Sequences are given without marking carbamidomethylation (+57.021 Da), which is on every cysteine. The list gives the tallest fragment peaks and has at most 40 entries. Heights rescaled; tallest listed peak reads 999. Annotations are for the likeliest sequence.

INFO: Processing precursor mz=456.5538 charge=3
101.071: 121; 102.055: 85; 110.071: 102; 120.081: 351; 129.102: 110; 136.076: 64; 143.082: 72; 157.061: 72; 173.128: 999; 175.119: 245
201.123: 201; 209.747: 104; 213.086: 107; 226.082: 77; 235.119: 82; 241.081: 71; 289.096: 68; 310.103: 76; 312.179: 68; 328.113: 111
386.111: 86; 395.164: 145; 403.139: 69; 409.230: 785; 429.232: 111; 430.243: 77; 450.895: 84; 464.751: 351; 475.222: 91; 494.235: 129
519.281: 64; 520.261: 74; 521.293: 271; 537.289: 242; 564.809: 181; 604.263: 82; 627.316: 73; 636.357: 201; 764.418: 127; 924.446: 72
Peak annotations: 175.12 y1+ +R; 312.18 y2+ +H; 409.23 y3+ +P; 537.29 y4+ +Q; 636.36 y5+ +V; 764.42 y6+ +Q; 924.45 y7+ +C; 201.12 b2+ +SL; 519.28 y4-H2O+; 520.26 y4-NH3+; 173.13 a2+; 235.12 internal PH; 289.10 internal CQ; 403.14 internal NCQ; 101.07 imm(Q); 102.06 imm(E); 110.07 imm(H)
Match: SLENCQVQPHR (almost certain)
Modifications: only the fixed ones
Calculated monoisotopic mass: 1366.6412 Da
Share of listed intensity explained: 55%
Source protein: MCM2/3/5 family protein (TGGT1_216730, S7VUI4)
Protein positions: 662-672
Protein's organism: Toxoplasma gondii
Neutral mass: 1366.640 Da

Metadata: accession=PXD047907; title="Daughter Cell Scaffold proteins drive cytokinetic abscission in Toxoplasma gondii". The sample material stems from Toxoplasma gondii GT1. The sample: material: tachyzoites. Digestion: trypsin. The instrument in this experiment was Q Exactive.